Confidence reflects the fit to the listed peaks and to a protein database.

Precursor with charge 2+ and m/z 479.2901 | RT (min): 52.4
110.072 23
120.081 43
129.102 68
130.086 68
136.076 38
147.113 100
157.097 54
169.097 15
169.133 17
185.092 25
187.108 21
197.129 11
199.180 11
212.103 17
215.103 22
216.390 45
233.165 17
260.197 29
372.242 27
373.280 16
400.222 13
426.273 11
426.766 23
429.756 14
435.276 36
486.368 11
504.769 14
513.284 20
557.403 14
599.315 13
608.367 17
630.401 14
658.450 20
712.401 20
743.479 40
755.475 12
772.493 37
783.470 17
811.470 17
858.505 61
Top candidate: VDLDRLVK, probability 0.99
Monoisotopic mass: 956.5655 Da | Precursor mass error: +0.2 ppm | Explained intensity: 45% | Backbone bonds with an ion: 5 of 7 | From protein: Phosphorylase b kinase regulatory subunit beta (Phkb, Q7TSH2) | Location: 1014-1021 | Precursor neutral mass: 956.566 Da
Fragment matches:
110.072 23 unknown
120.081 43 unknown
129.102 68 y1-H2O
130.086 68 y1-NH3
136.076 38 unknown
147.113 100 y1
157.097 54 unknown
169.097 15 unknown
169.133 17 unknown
185.092 25 unknown
187.108 21 a2
197.129 11 unknown
199.180 11 unknown
212.103 17 unknown
215.103 22 b2
216.390 45 unknown
233.165 17 unknown
260.197 29 unknown
372.242 27 y6++
373.280 16 unknown
400.222 13 unknown
426.273 11 unknown
426.766 23 unknown
429.756 14 y7++
435.276 36 unknown
486.368 11 unknown
504.769 14 unknown
513.284 20 unknown
557.403 14 unknown
599.315 13 b5
608.367 17 unknown
630.401 14 unknown
658.450 20 unknown
712.401 20 b6
743.479 40 y6
755.475 12 unknown
772.493 37 unknown
783.470 17 a7
811.470 17 b7
858.505 61 y7

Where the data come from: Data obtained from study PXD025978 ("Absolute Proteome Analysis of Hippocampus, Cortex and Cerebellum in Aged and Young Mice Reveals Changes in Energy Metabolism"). Organism(s): Mus musculus. Recorded for this sample: strain: C57BL/10J; extract: SDS lysate, MED FASP LysC and trypsin digest. Digestion: trypsin. Fragmentation by HCD; spectra measured on Q Exactive HF.